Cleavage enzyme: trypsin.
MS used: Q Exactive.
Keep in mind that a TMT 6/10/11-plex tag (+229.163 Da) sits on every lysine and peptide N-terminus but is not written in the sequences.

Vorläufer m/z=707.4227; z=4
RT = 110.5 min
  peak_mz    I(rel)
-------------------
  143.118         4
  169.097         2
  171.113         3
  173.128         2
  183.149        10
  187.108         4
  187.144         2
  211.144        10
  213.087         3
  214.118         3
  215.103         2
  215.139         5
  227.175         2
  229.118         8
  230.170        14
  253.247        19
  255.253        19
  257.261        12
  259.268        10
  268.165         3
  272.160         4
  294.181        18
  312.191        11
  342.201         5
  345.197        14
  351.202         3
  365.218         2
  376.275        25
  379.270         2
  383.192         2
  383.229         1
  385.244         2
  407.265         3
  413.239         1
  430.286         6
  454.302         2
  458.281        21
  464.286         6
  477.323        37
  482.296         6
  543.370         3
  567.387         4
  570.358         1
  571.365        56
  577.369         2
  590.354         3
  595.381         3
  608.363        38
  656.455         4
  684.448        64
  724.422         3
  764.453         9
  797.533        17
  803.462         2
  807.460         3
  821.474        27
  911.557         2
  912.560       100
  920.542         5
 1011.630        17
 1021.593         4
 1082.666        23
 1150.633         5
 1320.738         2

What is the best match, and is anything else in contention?
DILLLDVAPLTLGIETVGGVMTK
Match probability: 99%

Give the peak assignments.
143.118: internal-VA-CO; 169.097: internal-AP; 171.113: internal-VA; 183.149: internal-PL-CO; 187.108: internal-DV-CO; 187.144: internal-LT-CO; 211.144: internal-PL; 214.118: internal-VGG; 215.103: internal-DV; 215.139: internal-LT; 227.175: internal-IL; 229.118: internal-LD; 230.170: intact tag; 268.165: internal-VAP; 272.160: internal-TLG; 294.181: internal-PLT-H2O; 312.191: internal-PLT; 342.201: internal-LLD; 345.197: b1; 376.275: y1; 383.192: internal-DVAP; 383.229: internal-APLT; 385.244: internal-LTLG; 413.239: internal-LGIE; 430.286: a2; 458.281: b2; 477.323: y2; 482.296: internal-PLTLG; 543.370: a3; 571.365: b3; 590.354: y3-H2O; 595.381: internal-PLTLGI; 608.363: y3; 656.455: a4; 684.448: b4; 764.453: y5; 797.533: b5; 803.462: y6-H2O; 821.474: y6; 912.560: b6; 920.542: y7; 1011.630: b7; 1021.593: y8; 1082.666: b8; 1150.633: y9; 1320.738: y11